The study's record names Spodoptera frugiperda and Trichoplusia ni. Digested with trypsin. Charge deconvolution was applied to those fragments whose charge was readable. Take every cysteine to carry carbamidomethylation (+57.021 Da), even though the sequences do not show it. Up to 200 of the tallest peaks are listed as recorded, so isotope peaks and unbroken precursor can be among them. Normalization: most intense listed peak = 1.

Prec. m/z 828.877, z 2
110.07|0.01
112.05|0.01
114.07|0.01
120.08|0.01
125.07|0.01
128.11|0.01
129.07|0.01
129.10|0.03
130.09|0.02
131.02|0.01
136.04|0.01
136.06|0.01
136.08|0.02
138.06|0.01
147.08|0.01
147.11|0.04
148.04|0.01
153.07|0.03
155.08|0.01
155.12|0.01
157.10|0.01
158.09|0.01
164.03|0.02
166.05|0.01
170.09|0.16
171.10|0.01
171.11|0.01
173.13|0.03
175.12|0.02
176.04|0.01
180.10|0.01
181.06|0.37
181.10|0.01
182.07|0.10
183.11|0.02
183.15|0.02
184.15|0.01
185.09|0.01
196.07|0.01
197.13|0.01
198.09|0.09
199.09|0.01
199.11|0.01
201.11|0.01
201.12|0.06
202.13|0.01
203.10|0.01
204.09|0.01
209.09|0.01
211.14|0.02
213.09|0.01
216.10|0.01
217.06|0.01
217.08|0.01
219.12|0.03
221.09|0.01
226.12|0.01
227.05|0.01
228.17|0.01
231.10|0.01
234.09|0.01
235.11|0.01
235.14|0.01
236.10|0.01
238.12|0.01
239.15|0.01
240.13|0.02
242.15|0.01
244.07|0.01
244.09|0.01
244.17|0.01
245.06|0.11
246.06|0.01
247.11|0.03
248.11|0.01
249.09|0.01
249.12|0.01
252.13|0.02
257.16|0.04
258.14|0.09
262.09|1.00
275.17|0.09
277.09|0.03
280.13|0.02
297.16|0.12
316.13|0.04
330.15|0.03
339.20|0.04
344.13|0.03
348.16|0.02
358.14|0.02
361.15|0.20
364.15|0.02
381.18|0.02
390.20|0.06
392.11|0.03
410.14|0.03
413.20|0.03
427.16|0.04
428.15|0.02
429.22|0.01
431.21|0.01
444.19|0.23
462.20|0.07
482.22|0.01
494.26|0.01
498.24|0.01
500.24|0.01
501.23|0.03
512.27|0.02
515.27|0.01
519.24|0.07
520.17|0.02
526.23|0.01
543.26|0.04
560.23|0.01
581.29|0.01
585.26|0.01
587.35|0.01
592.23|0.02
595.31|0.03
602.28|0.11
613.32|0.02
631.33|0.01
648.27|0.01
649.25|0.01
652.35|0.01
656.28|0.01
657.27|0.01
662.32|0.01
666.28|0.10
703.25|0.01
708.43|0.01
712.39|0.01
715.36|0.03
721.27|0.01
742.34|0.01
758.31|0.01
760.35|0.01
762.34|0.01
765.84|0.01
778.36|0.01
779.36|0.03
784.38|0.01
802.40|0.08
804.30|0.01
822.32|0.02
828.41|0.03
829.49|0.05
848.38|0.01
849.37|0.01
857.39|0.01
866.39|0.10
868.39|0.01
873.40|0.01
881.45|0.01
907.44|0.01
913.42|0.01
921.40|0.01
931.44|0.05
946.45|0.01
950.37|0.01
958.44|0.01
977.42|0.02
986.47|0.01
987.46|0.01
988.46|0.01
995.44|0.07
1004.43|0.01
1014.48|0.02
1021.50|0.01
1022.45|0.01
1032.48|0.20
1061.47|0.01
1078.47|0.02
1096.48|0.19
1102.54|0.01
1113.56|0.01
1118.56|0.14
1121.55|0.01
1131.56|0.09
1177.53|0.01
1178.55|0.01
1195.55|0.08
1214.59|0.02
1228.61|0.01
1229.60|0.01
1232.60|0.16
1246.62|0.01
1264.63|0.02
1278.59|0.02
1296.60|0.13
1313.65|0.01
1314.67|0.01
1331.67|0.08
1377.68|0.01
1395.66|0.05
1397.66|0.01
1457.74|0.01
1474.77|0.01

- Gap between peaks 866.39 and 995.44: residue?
  The residue mass of glutamate (E) is 129.04, which matches the gap of 129.05.

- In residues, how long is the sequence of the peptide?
  A total of 14 residues.

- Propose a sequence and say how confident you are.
  NM[Oxidation]VTVTESIM[Oxidation]EDQK (0.99)

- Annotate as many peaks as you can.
  262.09 = b2, 444.19 = b4-H2O, 361.15 = b3, 1032.48 = y9-CH4SO, 1096.48 = y9, 1232.60 = y11-CH4SO, 1296.60 = y11, 297.16 = b3-CH4SO, 602.28 = y5-CH4SO, 245.06 = b2-NH3, 666.28 = y5, 866.39 = y7, 1131.56 = y10-CH4SO, 275.17 = y2, 258.14 = y2-NH3, 198.09 = b2-CH4SO, 802.40 = y7-CH4SO, 1331.67 = y12-CH4SO, 1195.55 = y10, 519.24 = y4, 462.20 = b4, 995.44 = y8, 201.12 = int(VT), 390.20 = y3, 931.44 = y8-CH4SO, 1395.66 = y12, 257.16 = y2-H2O, 147.11 = y1, 543.26 = b5-H2O, 392.11 = int(M[Oxidation]ED), 129.10 = y1-H2O, 779.36 = y6, 715.36 = y6-CH4SO, 173.13 = int(VT-CO), 219.12 = int(M[Oxidation]V-CO), 344.13 = b3-NH3, 501.23 = y4-H2O, 247.11 = int(M[Oxidation]V), 277.09 = int(M[Oxidation]E), 348.16 = int(M[Oxidation]VT), 1078.47 = y9-H2O, 130.09 = y1-NH3, 977.42 = y8-H2O, 1278.59 = y11-H2O, 183.11 = int(VT-H2O), 520.17 = int(M[Oxidation]EDQ), 231.10 = int(TE), 431.21 = int(TVTE), 213.09 = int(TE-H2O), 244.09 = int(DQ), 246.06 = b2-NH3 iso1, 648.27 = y5-H2O, 244.07 = b2-H2O, 649.25 = y5-NH3, 202.13 = int(VT) iso1, 849.37 = y7-NH3, 199.09 = b2-CH4SO iso1, 1177.53 = y10-H2O, 234.09 = a2, 662.32 = b6, 217.08 = int(ES), 216.10 = int(DQ-CO), 249.09 = int(M[Oxidation]E-CO), 203.10 = int(TE-CO), 248.11 = int(M[Oxidation]V) iso1, 848.38 = y7-H2O

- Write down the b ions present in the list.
  b2, b3, b4 and b6.

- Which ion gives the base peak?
  The ion at m/z 262.09 is b2, corresponding to the first 2 residues (NM), charge 1+.

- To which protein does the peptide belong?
  LOW QUALITY PROTEIN: rootletin-like (LOC118265867, A0A9R0CZM8, Spodoptera frugiperda), residues 1747 to 1760; the same sequence is also encoded elsewhere (other genes: 2).